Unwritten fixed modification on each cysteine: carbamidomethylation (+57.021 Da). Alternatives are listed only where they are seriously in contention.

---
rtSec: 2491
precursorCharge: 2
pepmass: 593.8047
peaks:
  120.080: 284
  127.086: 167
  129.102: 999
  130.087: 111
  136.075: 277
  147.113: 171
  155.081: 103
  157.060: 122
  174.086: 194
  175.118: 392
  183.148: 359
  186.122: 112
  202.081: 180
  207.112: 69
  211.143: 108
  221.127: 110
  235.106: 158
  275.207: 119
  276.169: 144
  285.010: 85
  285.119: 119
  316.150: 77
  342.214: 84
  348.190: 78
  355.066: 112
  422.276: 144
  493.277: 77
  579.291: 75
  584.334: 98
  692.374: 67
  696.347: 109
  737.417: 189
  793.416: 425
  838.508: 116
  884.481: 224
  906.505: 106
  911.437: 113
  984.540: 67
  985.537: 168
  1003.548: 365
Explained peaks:
147.113 y1
275.207 y2
422.276 y3
737.417 y6
884.481 y7
985.537 y8
493.277 y8 2+
202.081 b2
129.102 y1-H2O
130.087 y1-NH3
285.119 b3-H2O
174.086 a2
316.150 SEV internal
120.080 immonium F
Assignment: NSTFSEVFKK [99%]
PTMs: none
Error: -6.9 ppm
Matched intensity: 43%
Cleavages seen: 6 of 9
Species: Mus musculus

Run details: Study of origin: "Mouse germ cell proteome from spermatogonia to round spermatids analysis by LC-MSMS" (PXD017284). The sample analysed here came from Mus musculus. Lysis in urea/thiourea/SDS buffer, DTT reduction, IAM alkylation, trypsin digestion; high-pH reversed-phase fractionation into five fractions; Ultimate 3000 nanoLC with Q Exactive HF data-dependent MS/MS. Sample conditions: material: male germ cells; fraction: fraction 4. Cleaved with trypsin. Setup: Q Exactive HF, HCD.